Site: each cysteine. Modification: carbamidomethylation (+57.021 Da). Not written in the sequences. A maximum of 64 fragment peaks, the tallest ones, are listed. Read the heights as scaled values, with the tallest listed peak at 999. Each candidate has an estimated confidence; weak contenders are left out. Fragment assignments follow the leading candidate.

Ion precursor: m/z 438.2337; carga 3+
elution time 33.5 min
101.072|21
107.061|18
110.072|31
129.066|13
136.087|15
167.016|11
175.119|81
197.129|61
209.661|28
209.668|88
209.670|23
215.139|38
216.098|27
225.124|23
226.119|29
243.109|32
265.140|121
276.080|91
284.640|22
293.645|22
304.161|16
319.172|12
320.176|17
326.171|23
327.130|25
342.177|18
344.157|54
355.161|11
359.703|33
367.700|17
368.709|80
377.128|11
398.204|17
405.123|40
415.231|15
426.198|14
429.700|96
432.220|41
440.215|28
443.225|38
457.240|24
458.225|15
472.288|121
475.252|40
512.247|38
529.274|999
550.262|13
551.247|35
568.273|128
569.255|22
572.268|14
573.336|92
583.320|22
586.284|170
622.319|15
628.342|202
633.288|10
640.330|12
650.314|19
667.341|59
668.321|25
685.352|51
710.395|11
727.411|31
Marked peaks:
175.12  y1
304.16  y2
432.22  y3
529.27  y4
265.14  y4^2+
628.34  y5
727.41  y6
458.23  b4
586.28  b5
685.35  b6
512.25  y4-NH3
583.32  y10-H2O^2+
225.12  b2-H2O
326.17  b3-H2O
440.22  b4-H2O
568.27  b5-H2O
569.26  b5-NH3
667.34  b6-H2O
668.32  b6-NH3
215.14  a2
197.13  internal VP
216.10  internal TN
226.12  internal PQ
243.11  internal NQ
342.18  internal NQV
344.16  internal TNQ
355.16  internal PQE
443.23  internal TNQV
457.24  internal ITNQ
101.07  imm(Q)
Putative peptide: EITNQVVPQER, 0.99
Modified residues: none | Elemental formula: C55H93N17O20 | Calculated monoisotopic mass: 1311.6783 Da | Precursor error: +0.8 ppm | Matched intensity: 69% | Order taken from the database: E1-N4

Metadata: Sampled organism(s): Homo sapiens. Sample conditions: strain: U2OS; material: cells; extract: SUMO-modified peptides enriched; method: Q Exactive HF, fractionated; fraction: fraction 1. Digested with trypsin. Fragmentation by HCD.